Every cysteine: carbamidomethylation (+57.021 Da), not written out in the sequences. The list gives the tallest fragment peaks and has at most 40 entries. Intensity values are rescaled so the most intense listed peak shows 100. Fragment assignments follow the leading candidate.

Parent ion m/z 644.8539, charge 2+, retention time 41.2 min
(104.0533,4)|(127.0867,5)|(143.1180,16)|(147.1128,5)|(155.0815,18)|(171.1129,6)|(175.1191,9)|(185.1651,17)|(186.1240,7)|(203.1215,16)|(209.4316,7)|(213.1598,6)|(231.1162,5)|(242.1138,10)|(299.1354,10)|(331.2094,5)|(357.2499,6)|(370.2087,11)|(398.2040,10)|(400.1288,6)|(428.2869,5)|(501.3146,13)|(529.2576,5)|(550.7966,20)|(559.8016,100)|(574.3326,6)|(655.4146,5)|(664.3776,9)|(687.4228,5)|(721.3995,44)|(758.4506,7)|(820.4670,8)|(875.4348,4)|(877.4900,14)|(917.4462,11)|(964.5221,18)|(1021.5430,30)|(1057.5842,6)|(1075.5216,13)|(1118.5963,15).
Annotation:
175.1191,y1
331.2094,y3
501.3146,y5
664.3776,y6
721.3995,y7
820.4670,y8
877.4900,y9
964.5221,y10
1021.5430,y11
1118.5963,y12
559.8016,y12++
171.1129,b2
550.7966,y12-H2O++
143.1180,a2
127.0867,int PG-CO
155.0815,int PG
242.1138,int PGS
299.1354,int PGSG
398.2040,int PGSGV
Plausible peptides:
1. GLPGSGVGYGLGVR (99%)
Elemental formula: C57H93N17O17
Calculated mass: 1287.6935 Da
Mass error: -0.2 ppm
Intensity explained: 70%
Bonds covered: 10 of 13
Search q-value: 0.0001
Source protein: Chloroplast import-associated channel IAP75 (IAP75, P73472)
Protein's organism: Synechocystis sp.

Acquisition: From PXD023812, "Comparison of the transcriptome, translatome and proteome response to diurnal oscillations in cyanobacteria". Source organism: Synechocystis sp. PCC 6803 substr. GT-I. Recorded for this sample: strain: PCC 6803 substrain GT-I; material: cells; medium: BG-11; setting: turbidostat photobioreactor, artificial day-night light regime, 7% CO2. Cleavage enzyme: trypsin. The instrument in this experiment was Q Exactive HF; ions were fragmented by HCD.